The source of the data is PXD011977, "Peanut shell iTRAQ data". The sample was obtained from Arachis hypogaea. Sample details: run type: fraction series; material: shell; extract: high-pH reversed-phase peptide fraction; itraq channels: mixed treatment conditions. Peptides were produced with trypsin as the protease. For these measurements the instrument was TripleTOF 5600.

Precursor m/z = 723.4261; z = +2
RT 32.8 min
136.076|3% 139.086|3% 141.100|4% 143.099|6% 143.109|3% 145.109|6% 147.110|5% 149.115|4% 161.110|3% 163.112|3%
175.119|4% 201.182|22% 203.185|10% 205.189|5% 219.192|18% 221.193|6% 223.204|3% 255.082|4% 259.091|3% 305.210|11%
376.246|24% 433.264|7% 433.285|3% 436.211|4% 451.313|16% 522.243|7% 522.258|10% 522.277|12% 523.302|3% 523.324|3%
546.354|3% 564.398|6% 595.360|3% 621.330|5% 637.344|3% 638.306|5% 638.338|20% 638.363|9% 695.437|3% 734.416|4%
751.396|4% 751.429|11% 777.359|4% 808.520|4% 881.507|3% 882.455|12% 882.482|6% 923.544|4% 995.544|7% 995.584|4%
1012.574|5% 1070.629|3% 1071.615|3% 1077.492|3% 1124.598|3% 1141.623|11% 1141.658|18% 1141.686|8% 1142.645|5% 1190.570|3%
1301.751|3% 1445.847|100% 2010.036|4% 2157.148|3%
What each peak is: y1 +K(itraq8) at 451.313, y2 +L at 564.398, y3 +M at 695.437, y4 +L at 808.520, y5 +D at 923.544, y6 +F at 1070.629, b1 +(itraq8)-A at 376.246, b3 +FD at 638.338, b4 +L at 751.429, b5 +M at 882.455, b6 +L at 995.544, precursor at 1445.847, intact tag at 305.210
Candidate: (itraq8)-AFDLMLK(itraq8) 99%
Chemical formula: C53[13C]14H112N14[15N]2O16S
Order taken from the database: none